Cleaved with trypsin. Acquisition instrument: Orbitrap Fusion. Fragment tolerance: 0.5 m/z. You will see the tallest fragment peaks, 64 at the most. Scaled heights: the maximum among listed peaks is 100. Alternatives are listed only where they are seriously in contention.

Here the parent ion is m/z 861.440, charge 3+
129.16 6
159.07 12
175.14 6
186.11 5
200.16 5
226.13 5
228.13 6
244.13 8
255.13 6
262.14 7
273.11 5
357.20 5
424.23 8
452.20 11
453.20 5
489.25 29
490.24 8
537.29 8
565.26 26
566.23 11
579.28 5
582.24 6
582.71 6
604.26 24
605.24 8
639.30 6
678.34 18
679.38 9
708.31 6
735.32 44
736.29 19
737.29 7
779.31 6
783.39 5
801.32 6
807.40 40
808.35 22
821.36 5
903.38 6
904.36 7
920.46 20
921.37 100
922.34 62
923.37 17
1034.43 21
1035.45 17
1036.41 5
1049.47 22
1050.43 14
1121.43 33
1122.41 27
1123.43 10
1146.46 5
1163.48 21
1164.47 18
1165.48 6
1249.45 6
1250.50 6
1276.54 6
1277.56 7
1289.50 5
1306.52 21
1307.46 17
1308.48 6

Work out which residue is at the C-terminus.
Residue: arginine (R).

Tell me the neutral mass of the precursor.
2581.298 Da, i.e. (m/z − 1.00728) × 3.

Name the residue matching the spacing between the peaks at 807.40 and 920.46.
The gap comes to 113.06. The residue that fits is leucine or isoleucine (L/I), residue mass 113.08.

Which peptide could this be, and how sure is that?
VTNHLLEIENLGQSIWMDNLSR, very high

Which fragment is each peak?
175.14 → y(1)
262.14 → y(2)
489.25 → y(4)
604.26 → y(5)
735.32 → y(6)
921.37 → y(7)
1034.43 → y(8)
1121.43 → y(9)
1249.45 → y(10)
1306.52 → y(11)
452.20 → b(4)
565.26 → b(5)
678.34 → b(6)
807.40 → b(7)
920.46 → b(8)
1049.47 → b(9)
1163.48 → b(10)
582.24 → b(10)^2+
1276.54 → b(11)
639.30 → b(11)^2+
244.13 → y(2)-18
357.20 → y(3)-18
904.36 → y(7)-17
1289.50 → y(11)-17
1146.46 → b(10)-17
424.23 → a(4)
537.29 → a(5)
159.07 → Imm-W
490.24 → y(4) 13C
566.23 → b(5) 13C
605.24 → y(5) 13C
679.38 → b(6) 13C
736.29 → y(6) 13C
808.35 → b(7) 13C
922.34 → y(7) 13C
1035.45 → y(8) 13C
1050.43 → b(9) 13C
1122.41 → y(9) 13C
1164.47 → b(10) 13C
1307.46 → y(11) 13C

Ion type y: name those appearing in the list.
y1, y2, y4, y5, y6, y7, y8, y9, y10 and y11.

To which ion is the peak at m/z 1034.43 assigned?
Ion y(8) is the peak at m/z 1034.43: the last 8 residues (IWMDNLSR), charge 1+.

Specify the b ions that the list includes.
b4, b5, b6, b7, b8, b9, b10 and b11.

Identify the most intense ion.
The peak at m/z 921.37 comes from y(7), that is, the last 7 residues (WMDNLSR), charge 1+.